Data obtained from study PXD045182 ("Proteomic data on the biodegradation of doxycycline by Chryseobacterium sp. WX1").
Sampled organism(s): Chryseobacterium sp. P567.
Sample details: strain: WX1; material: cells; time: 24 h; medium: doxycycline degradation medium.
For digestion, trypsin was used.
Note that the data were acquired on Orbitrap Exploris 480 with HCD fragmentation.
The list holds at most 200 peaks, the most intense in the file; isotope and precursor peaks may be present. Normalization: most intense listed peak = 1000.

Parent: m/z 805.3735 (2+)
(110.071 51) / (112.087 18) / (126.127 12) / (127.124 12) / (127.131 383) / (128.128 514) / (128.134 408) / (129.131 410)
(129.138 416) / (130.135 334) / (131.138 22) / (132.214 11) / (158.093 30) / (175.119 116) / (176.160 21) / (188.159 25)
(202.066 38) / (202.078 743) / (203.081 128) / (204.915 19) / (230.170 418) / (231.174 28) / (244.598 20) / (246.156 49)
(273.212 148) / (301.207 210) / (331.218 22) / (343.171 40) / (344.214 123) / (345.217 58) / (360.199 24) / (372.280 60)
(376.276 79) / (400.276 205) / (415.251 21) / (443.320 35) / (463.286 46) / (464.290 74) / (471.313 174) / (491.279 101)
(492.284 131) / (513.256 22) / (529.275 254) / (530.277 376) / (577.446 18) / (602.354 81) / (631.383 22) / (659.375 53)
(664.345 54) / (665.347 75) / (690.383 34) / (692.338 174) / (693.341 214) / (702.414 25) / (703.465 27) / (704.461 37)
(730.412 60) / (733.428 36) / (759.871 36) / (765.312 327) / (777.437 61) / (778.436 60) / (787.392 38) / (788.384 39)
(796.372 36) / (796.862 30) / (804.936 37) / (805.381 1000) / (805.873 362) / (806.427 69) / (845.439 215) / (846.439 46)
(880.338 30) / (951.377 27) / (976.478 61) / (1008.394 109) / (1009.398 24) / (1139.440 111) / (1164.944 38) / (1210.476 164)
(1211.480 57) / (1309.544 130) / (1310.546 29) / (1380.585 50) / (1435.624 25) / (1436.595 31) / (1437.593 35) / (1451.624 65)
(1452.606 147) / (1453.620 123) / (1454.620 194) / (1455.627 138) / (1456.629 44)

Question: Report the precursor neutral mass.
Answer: Evaluating 2 × (m/z − 1.00728) gives 1608.732 Da.

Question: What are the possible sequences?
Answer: [TMT6plex]-AVAMGADMC[Carbamidomethyl]NNAR, very strong, 99%

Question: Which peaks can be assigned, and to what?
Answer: 112.09 [Imm-R-NH3]; 126.13 [reporter ion]; 127.12 [reporter ion]; 127.13 [reporter ion]; 128.13 [reporter ion]; 128.13 [reporter ion]; 129.13 [reporter ion]; 129.14 [reporter ion]; 130.14 [reporter ion]; 131.14 [reporter ion]; 158.09 [y1-NH3]; 175.12 [y1]; 230.17 [whole tag]; 231.17 [whole tag M+1]; 246.16 [y2]; 273.21 [a1]; 301.21 [b1]; 343.17 [y3-NH3]; 360.20 [y3]; 372.28 [a2]; 400.28 [b2]; 443.32 [a3]; 471.31 [b3]; 602.35 [b4]; 631.38 [a5]; 659.38 [b5]; 702.41 [a6]; 730.41 [b6]; 765.31 [y6]; 796.37 [prec-H2O²⁺]; 796.86 [prec-NH3²⁺]; 805.38 [prec²⁺]; 845.44 [b7]; 846.44 [b7 M+1]; 880.34 [y7]; 951.38 [y8]; 976.48 [b8]; 1008.39 [y9]; 1009.40 [y9 M+1]; 1139.44 [y10]; 1210.48 [y11]; 1211.48 [y11 M+1]; 1309.54 [y12]; 1310.55 [y12 M+1]; 1435.62 [b12]